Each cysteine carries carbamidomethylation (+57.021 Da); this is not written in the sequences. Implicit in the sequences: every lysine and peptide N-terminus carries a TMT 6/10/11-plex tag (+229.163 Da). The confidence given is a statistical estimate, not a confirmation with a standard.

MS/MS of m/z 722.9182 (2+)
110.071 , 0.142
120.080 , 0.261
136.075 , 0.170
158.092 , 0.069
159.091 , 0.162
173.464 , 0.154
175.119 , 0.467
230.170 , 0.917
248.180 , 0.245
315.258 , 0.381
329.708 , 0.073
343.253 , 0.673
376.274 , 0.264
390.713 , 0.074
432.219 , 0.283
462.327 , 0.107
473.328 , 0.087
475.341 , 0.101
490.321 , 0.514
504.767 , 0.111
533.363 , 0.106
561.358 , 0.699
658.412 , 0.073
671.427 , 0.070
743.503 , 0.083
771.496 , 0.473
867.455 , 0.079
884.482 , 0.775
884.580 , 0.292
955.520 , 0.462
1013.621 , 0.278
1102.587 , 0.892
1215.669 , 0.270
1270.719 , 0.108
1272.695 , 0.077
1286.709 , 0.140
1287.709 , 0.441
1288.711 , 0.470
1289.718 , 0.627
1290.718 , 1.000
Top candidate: LFAPLLEQER, secure
Modifications: only the fixed ones; Mass error: -4.8 ppm; Matched intensity: 63%; Backbone bonds with an ion: 8 of 9; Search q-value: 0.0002; Organism: Chaetomium thermophilum; Precursor neutral mass: 1443.822 Da; Stretches of unproven order: Q8-E9
Fragment annotation:
110.071 , 0.142 ?
120.080 , 0.261 imm(F)
136.075 , 0.170 ?
158.092 , 0.069 y1-NH3
159.091 , 0.162 ?
173.464 , 0.154 ?
175.119 , 0.467 y1
230.170 , 0.917 tag ion
248.180 , 0.245 ?
315.258 , 0.381 a1
329.708 , 0.073 ?
343.253 , 0.673 b1
376.274 , 0.264 ?
390.713 , 0.074 ?
432.219 , 0.283 y3
462.327 , 0.107 a2
473.328 , 0.087 ?
475.341 , 0.101 ?
490.321 , 0.514 b2
504.767 , 0.111 ?
533.363 , 0.106 a3
561.358 , 0.699 b3
658.412 , 0.073 b4
671.427 , 0.070 ?
743.503 , 0.083 a5
771.496 , 0.473 b5
867.455 , 0.079 y7-NH3
884.482 , 0.775 y7
884.580 , 0.292 b6
955.520 , 0.462 y8
1013.621 , 0.278 b7
1102.587 , 0.892 y9
1215.669 , 0.270 ?
1270.719 , 0.108 b9
1272.695 , 0.077 ?
1286.709 , 0.140 ?
1287.709 , 0.441 ?
1288.711 , 0.470 ?
1289.718 , 0.627 ?
1290.718 , 1.000 ?

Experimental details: The sample comes from Thermochaetoides thermophila. Sample details: strain: CGMCC 3.17990; material: mycelium; medium: CCM medium; time: 3 days growth; temperature: 30, 50 and 55 °C mixed in one TMT set; fraction: 10. Proteins were subjected to digestion with trypsin. Tandem mass spectra were obtained on Q Exactive Plus by means of HCD fragmentation.